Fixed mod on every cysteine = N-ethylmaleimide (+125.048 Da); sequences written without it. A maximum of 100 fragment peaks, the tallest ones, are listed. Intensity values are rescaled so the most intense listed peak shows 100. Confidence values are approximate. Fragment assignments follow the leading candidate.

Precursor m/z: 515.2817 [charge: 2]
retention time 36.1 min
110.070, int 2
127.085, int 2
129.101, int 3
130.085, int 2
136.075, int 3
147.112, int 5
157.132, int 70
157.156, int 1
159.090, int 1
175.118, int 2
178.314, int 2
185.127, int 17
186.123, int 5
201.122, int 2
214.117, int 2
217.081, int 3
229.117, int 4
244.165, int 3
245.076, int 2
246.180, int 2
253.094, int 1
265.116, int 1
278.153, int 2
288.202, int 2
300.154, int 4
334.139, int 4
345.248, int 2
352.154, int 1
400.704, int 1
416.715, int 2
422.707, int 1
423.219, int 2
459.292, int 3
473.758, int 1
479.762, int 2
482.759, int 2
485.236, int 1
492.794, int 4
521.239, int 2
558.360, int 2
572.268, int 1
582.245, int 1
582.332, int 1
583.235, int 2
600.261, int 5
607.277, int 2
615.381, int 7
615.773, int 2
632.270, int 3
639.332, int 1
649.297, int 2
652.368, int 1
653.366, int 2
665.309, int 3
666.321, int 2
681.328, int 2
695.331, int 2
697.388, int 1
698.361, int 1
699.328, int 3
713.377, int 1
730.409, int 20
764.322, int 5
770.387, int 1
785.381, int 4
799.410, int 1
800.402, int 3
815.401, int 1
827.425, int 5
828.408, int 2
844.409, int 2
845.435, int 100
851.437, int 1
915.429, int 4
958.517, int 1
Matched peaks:
* 129.101 = y1-H2O
* 130.085 = y1-NH3
* 147.112 = y1
* 157.132 = a2
* 185.127 = b2
* 186.123 = internal-VN-CO
* 201.122 = internal-ID-CO
* 214.117 = internal-VN
* 229.117 = internal-ID
* 246.180 = y2
* 300.154 = b3
* 345.248 = y3
* 423.219 = y8++
* 459.292 = y4
* 479.762 = y9++
* 558.360 = y5
* 615.381 = y6
* 713.377 = y7-NH3
* 730.409 = y7
* 827.425 = y8-H2O
* 828.408 = y8-NH3
* 845.435 = y8
* 958.517 = y9
Match: AIDDGVNVVK - 0.99
Molecular formula: C44H76N12O16
Monoisotopic mass: 1028.5502 Da
Share of listed intensity explained: 71%
Neutral mass: 1028.549 Da
Order not fixed by the main ion series: none

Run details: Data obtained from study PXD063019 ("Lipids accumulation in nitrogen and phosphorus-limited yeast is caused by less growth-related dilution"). The study's record names Yarrowia lipolytica and Rhodotorula toruloides. Experimental condition: strain: IFO0880; material: cells; method: label-free data-dependent acquisition, Orbitrap Fusion Lumos. Digested with trypsin. The fragments were produced by HCD.